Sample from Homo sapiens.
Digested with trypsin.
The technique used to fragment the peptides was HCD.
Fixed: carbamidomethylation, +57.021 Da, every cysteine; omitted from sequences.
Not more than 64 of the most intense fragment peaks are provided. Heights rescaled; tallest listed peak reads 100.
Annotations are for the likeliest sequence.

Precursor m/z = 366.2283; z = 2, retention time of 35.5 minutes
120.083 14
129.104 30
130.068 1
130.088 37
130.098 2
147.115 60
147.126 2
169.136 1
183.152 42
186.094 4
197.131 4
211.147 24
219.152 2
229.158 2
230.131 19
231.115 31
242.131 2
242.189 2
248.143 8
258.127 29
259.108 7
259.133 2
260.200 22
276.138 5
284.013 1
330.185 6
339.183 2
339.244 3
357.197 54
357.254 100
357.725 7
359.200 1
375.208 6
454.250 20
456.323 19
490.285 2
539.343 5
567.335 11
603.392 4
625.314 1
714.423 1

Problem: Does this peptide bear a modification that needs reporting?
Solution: Nope.

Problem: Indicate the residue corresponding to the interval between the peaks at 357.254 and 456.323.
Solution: A difference of 99.069 is observed; it matches valine (V), residue mass 99.068.

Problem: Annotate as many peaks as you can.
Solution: 120.083 immonium F, 129.104 y1-H2O, 130.088 y1-NH3, 147.115 y1, 169.136 internal-VP-CO, 183.152 internal-PI-CO, 197.131 internal-VP, 211.147 internal-PI, 242.189 y2-H2O, 248.143 a2, 258.127 b2-H2O, 259.108 b2-NH3, 260.200 y2, 276.138 b2, 339.244 y3-H2O, 357.197 b3-H2O, 357.254 y3, 375.208 b3, 454.250 b4-H2O, 456.323 y4, 567.335 b5-H2O, 603.392 y5

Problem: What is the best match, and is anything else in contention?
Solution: QFVPIK
Reliability: near certain
Competing matches: n/a

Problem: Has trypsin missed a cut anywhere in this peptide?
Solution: There are none.